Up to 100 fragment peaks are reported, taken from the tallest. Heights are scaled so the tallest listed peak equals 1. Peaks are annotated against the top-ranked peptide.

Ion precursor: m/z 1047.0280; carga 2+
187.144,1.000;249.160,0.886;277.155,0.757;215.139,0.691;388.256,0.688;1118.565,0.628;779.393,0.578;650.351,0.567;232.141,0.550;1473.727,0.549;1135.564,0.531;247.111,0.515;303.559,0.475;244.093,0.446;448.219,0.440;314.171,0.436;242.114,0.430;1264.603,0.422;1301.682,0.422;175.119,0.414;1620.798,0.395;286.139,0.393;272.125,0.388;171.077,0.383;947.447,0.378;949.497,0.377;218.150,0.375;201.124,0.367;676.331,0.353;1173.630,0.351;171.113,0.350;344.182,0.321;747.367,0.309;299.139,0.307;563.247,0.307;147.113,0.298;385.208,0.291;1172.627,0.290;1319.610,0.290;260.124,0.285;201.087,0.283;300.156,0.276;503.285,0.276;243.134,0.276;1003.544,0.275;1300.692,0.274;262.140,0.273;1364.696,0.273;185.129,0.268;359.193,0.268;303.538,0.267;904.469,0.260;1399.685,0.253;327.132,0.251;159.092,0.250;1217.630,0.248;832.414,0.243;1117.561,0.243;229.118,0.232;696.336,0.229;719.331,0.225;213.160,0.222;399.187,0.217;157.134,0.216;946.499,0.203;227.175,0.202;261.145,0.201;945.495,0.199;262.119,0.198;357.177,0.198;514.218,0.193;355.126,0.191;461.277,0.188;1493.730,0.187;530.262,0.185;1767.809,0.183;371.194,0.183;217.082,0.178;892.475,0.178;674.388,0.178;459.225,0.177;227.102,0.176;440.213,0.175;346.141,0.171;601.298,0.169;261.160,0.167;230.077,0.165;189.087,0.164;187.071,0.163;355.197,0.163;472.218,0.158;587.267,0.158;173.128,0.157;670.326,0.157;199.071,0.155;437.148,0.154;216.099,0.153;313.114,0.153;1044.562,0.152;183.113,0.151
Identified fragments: 147.113 y1; 262.140 y2; 448.219 y3; 563.247 y4; 676.331 y5; 747.367 y6; 947.447 y8; 1117.561 y10; 1319.610 y12; 277.155 b2; 461.277 b4; 249.160 a2; 159.092 imm(W)
Best match: YIIAEALSDAVAEALDWDK, almost certain
Modified residues: none; Precursor error: +2.4 ppm; Share of listed intensity explained: 16%; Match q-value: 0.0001

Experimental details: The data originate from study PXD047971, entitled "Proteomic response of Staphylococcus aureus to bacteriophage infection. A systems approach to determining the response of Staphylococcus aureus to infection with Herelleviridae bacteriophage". Organism: Staphylococcus aureus. Recorded for this sample: strain: SA191REV (sequence type 239); material: cells; medium: LB. Proteolytic enzyme: trypsin. Instrument for these spectra: Q Exactive HF.